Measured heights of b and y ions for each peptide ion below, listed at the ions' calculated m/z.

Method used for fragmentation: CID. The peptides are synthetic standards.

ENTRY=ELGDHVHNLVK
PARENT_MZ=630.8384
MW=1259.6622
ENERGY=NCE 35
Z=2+
m/z (Th)	I	ion
243.134	24	b2
246.181	140	y2
300.155	23	b3
326.158	3	b6(2+)
355.221	15	y6(2+)
359.265	115	y3
415.182	107	b4
423.751	525	y7(2+)
451.709	124	b8(2+)
473.308	283	y4
481.264	82	y8(2+)
508.251	1000	b9(2+)
509.775	571	y9(2+)
552.241	132	b5
557.786	492	b10(2+)
566.317	536	y10(2+)
610.367	828	y5
651.310	245	b6
709.436	299	y6
788.369	191	b7
846.494	418	y7
902.411	124	b8
961.521	11	y8
1015.496	212	b9
1018.543	153	y9
1114.564	509	b10
1131.627	11	y10
$$$$

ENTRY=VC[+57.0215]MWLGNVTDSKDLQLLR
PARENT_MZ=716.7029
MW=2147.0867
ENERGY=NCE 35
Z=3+
m/z (Th)	I	ion
201.147	1	y3(2+)
260.106	80	b2
265.176	1	y4(2+)
288.203	4	y2
321.719	1	y5(2+)
379.232	1	y6(2+)
391.147	34	b3
401.287	7	y3
443.279	4	y7(2+)
486.795	28	y8(2+)
529.346	9	y4
544.309	19	y9(2+)
577.226	36	b4
594.833	31	y10(2+)
642.430	26	y5
644.367	19	y11(2+)
690.310	66	b5
696.326	8	b12(2+)
701.388	24	y12(2+)
729.899	308	y13(2+)
747.332	5	b6
753.839	5	b13(2+)
757.457	15	y6
786.441	278	y14(2+)
810.381	2	b14(2+)
861.375	6	b7
874.411	8	b15(2+)
879.481	456	y15(2+)
885.552	4	y7
945.001	1000	y16(2+)
960.443	8	b8
972.584	14	y8
987.495	6	b17(2+)
1025.016	68	y17(2+)
1061.491	5	b9
1087.611	7	y9
1176.518	5	b10
1188.658	6	y10
1263.550	1	b11
1287.727	5	y11
1391.645	1	b12
1401.770	1	y12
1458.791	1	y13
1506.672	1	b13
1571.875	1	y14
1757.954	1	y15
$$$$

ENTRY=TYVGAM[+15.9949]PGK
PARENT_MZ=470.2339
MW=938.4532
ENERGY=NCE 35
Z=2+
m/z (Th)	I	ion
147.113	2	y1
204.134	2	y2
224.615	1	y4(2+)
260.133	1	y5(2+)
265.118	529	b2
301.187	107	y3
338.178	55	y7(2+)
364.187	202	b3
419.710	18	y8(2+)
421.208	26	b4
448.222	38	y4
492.245	14	b5
519.260	44	y5
576.281	483	y6
639.281	51	b6
675.349	1000	y7
736.333	2	b7
793.355	5	b8
838.413	3	y8
$$$$

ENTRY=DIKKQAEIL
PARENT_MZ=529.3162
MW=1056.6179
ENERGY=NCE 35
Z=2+
m/z (Th)	I	ion
229.118	158	b2
243.158	16	b4(2+)
245.186	155	y2
342.706	10	b6(2+)
351.213	3	y6(2+)
357.213	17	b3
374.229	25	y3
407.227	45	b7(2+)
415.261	378	y7(2+)
445.266	25	y4
463.769	548	b8(2+)
471.803	1000	y8(2+)
485.308	31	b4
573.324	24	y5
613.367	66	b5
684.404	65	b6
701.419	168	y6
813.446	231	b7
829.514	160	y7
926.531	32	b8
$$$$

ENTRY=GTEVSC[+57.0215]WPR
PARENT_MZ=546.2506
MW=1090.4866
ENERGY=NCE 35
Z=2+
m/z (Th)	I	ion
159.076	17	b2
175.119	30	y1
272.172	336	y2
288.119	162	b3
353.160	20	y5(2+)
387.187	269	b4
402.695	3	y6(2+)
458.251	344	y3
467.216	288	y7(2+)
474.219	117	b5
517.740	20	y8(2+)
618.282	282	y4
634.250	89	b6
705.314	1000	y5
804.382	446	y6
820.329	217	b7
917.382	42	b8
933.425	113	y7
$$$$

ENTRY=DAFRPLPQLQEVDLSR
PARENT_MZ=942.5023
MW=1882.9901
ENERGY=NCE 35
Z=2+
m/z (Th)	I	ion
262.151	1	y2
334.140	4	b3
375.235	180	y3
463.248	2	b8(2+)
480.261	2	y8(2+)
490.241	59	b4
490.262	59	y4
519.790	6	b9(2+)
544.291	2	y9(2+)
587.294	3	b5
589.330	55	y5
592.817	23	y10(2+)
648.341	10	b11(2+)
649.359	5	y11(2+)
697.875	16	b12(2+)
697.886	16	y12(2+)
700.378	62	b6
718.373	14	y6
755.388	5	b13(2+)
775.936	26	y13(2+)
797.430	6	b7
811.930	13	b14(2+)
846.432	22	y7
849.470	33	y14(2+)
855.446	9	b15(2+)
884.989	1000	y15(2+)
925.489	41	b8
959.516	19	y8
1038.573	24	b9
1087.574	6	y9
1166.632	31	b10
1184.627	141	y10
1295.674	98	b11
1297.711	14	y11
1394.743	373	b12
1394.764	373	y12
1509.770	342	b13
1550.865	1	y13
1622.854	18	b14
1709.886	30	b15
$$$$

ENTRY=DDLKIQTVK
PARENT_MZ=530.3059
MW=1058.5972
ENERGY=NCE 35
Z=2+
m/z (Th)	I	ion
147.113	1	y1
236.624	1	b4(2+)
293.166	3	b5(2+)
294.689	6	y5(2+)
344.145	47	b3
358.737	6	y6(2+)
407.719	14	b7(2+)
457.253	73	b8(2+)
472.792	554	y8(2+)
475.287	193	y4
585.324	96	b5
588.372	1000	y5
713.383	50	b6
716.466	431	y6
814.430	66	b7
829.551	70	y7
913.499	89	b8
944.578	1	y8
$$$$

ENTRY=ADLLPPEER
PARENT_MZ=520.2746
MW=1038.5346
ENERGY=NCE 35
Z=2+
m/z (Th)	I	ion
175.119	1	y1
187.071	2	b2
265.632	1	y4(2+)
300.155	160	b3
304.162	3	y2
314.158	40	y5(2+)
370.701	4	y6(2+)
413.239	525	b4
427.243	31	y7(2+)
433.204	1	y3
484.756	2	y8(2+)
510.292	20	b5
530.257	10	y4
607.345	1	b6
627.310	1000	y5
736.388	3	b7
740.394	50	y6
853.478	12	y7
865.430	2	b8
$$$$

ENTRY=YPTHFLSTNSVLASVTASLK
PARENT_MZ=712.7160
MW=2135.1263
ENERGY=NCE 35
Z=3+
m/z (Th)	I	ion
209.637	1	y4(2+)
250.119	7	b4(2+)
260.160	27	y5(2+)
260.197	27	y2
261.123	15	b2
347.229	64	y3
353.211	11	y7(2+)
362.171	7	b3
380.195	14	b6(2+)
418.266	93	y4
423.711	35	b7(2+)
445.271	47	y9(2+)
474.235	13	b8(2+)
494.806	26	y10(2+)
499.230	46	b4
519.314	202	y5
538.322	35	y11(2+)
574.772	107	b10(2+)
595.343	54	y12(2+)
618.382	214	y6
624.306	369	b11(2+)
645.867	49	y13(2+)
646.298	84	b5
680.848	440	b12(2+)
689.383	28	y14(2+)
705.414	414	y7
716.367	3	b13(2+)
745.925	51	y15(2+)
759.382	90	b6
759.883	90	b14(2+)
776.451	537	y8
809.417	43	b15(2+)
819.459	16	y16(2+)
846.414	1000	b7
859.941	101	b16(2+)
889.535	494	y9
938.512	34	y18(2+)
938.976	65	b18(2+)
947.462	89	b8
987.039	49	y19(2+)
988.604	82	y10
995.518	51	b19(2+)
1061.505	6	b9
1075.636	22	y11
1148.537	23	b10
1189.679	3	y12
1247.605	41	b11
1360.690	8	b12
1377.758	2	y14
$$$$